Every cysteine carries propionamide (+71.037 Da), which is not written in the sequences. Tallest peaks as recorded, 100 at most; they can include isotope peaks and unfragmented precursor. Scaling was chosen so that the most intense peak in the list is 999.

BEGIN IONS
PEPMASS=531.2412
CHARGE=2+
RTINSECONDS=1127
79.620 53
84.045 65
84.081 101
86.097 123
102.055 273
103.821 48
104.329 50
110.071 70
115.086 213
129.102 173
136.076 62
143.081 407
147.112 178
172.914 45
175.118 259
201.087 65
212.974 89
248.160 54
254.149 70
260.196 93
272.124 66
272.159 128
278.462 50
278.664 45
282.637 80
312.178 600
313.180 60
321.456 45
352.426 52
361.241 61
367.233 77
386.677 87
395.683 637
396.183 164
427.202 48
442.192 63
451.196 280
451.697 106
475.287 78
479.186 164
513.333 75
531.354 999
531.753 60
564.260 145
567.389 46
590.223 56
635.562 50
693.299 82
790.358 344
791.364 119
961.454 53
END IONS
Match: AAEPEHDHR
Reliability: 0.99
Formula: C43H64N16O16
Calculated monoisotopic mass: 1060.4686 Da
Mass error: -0.7 ppm
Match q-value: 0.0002
Order not fixed by the main ion series: none
Interpreted peaks: 84.045 imm. E-H2O; 102.055 imm. E; 110.071 imm. H; 115.086 a2; 143.081 b2; 175.118 y1; 201.087 internal AE; 272.124 b3; 282.637 y4++; 312.178 y2; 313.180 y2 isotope; 386.677 y6-H2O++; 395.683 y6++; 396.183 y6++ isotope; 427.202 y3; 451.196 y7-H2O++; 451.697 y7-H2O++ isotope; 479.186 internal PEHD; 564.260 y4; 693.299 y5; 790.358 y6; 791.364 y6 isotope

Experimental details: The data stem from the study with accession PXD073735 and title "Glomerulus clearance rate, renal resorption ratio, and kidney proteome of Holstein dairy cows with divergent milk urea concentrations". Sample organism: Bos taurus. The sample: strain: German Holstein; material: kidney cortex and medulla; medium: total mixed ration, 15% crude protein. Digestion: trypsin. The peptides were measured on Q Exactive HF.